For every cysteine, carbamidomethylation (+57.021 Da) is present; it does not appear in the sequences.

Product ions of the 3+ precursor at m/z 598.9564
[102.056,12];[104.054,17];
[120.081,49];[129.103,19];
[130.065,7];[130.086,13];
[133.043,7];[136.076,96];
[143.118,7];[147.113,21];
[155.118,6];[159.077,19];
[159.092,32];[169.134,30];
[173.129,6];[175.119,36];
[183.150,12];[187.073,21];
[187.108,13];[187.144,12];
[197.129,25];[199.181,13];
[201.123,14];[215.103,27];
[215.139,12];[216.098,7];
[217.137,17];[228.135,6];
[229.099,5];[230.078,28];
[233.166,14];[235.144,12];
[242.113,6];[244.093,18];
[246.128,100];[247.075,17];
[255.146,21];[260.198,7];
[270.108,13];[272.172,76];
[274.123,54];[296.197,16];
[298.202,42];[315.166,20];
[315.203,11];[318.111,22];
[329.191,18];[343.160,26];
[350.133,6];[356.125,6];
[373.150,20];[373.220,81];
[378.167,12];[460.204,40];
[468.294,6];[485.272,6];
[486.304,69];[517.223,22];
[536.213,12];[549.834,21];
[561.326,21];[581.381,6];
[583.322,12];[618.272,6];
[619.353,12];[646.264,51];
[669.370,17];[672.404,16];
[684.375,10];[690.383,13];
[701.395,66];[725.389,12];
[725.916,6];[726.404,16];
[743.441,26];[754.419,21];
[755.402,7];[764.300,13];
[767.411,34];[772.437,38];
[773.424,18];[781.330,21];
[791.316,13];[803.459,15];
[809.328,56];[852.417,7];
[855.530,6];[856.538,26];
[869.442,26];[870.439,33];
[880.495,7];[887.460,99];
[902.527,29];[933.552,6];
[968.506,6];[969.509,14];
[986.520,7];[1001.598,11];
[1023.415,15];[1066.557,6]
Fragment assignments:
ion	m/z
y(1)+ +R	175.119
y(2)+ +P	272.172
y(3)+ +T	373.220
y(4)+ +L	486.304
y(6)+ +TN	701.395
y(7)+ +A	772.437
y(8)+ +D	887.460
y(9)+ +V	986.520
b(2)+ +CL	274.123
b(3)+ +W	460.204
b(4)+ +G	517.223
b(5)+ +E	646.264
b(6)+ +Y	809.328
y(2)-NH3+	255.146
y(4)-H2O+	468.294
y(4)-NH3++	235.144
y(5)-NH3+	583.322
y(6)-NH3+	684.375
y(7)-H2O+	754.419
y(7)-NH3+	755.402
y(8)-H2O+	869.442
y(8)-NH3+	870.439
y(9)-NH3+	969.509
b(6)-H2O+	791.316
a(1)+	133.043
a(2)+	246.128
a(5)+	618.272
a(6)+	781.330
GE-CO internal	159.077
GE internal	187.073
VD-CO internal	187.108
LT-CO internal	187.144
LT-H2O internal	197.129
VD internal	215.103
LT internal	215.139
TN internal	216.098
NL internal	228.135
GEY internal	350.133
WGE internal	373.150
YVD internal	378.167
WGEY internal	536.213
imm(E)	102.056
imm(Y)	136.076
imm(W)	159.092
Hits:
1) CLWGEYVDATNLTPR [99%]
Modifications: only the fixed ones
Theoretical neutral mass: 1793.8407 Da
Backbone bonds with an ion: 12 of 14
Neutral mass: 1793.847 Da

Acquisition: Organism: Homo sapiens. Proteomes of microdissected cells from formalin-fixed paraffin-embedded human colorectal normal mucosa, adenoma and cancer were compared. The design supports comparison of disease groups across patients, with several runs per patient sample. Conditions of this sample: material: colorectal tissue, microdissected cells (FFPE); clinical group: normal mucosa. These are HCD spectra.